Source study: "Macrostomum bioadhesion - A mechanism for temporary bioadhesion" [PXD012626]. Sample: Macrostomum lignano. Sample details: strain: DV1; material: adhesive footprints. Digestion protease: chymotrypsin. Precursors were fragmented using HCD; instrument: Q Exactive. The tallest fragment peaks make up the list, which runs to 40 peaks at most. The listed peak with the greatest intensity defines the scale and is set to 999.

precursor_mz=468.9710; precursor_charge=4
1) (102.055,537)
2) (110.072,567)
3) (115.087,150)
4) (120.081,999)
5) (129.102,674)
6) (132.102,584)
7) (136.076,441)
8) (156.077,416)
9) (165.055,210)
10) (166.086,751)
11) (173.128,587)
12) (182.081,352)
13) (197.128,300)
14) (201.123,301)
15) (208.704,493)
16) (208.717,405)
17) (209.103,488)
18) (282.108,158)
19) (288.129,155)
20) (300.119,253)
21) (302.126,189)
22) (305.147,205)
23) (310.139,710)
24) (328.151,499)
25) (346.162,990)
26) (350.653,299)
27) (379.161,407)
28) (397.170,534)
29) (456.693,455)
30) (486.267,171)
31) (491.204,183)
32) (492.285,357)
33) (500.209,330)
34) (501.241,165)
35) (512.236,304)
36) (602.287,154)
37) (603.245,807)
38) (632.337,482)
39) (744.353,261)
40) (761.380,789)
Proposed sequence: AHHPC(+57.02)PPDSIEERSQL
Certainty: 99%
Competing matches: -
Modifications: carbamidomethylation on C5; Molecular formula: C78H121N25O27S; Precursor error: -1.9 ppm; Bonds covered: 9 of 15; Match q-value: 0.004; Observed mass: 1871.855 Da; Termini: one end was not made by the enzyme
Fragment assignments: 346.16: b(3), 603.25: b(5), 761.38: y(6), 310.14: internal-PPD, 173.13: internal-SI-CO, 132.10: y(1), 110.07: immonium H, 102.06: immonium E, 397.17: internal-PPDS, 328.15: b(3)-H2O, 209.10: b(2), 632.34: y(5), 456.69: b(8)++, 500.21: b(9)++, 201.12: internal-SI, 350.65: b(6)++, 744.35: y(6)-NH3, 300.12: internal-PDS, 302.13: b(5)++, 491.20: b(9)-H2O++, 486.27: y(4)-NH3, 501.24: internal-ERSQ, 282.11: internal-PDS-H2O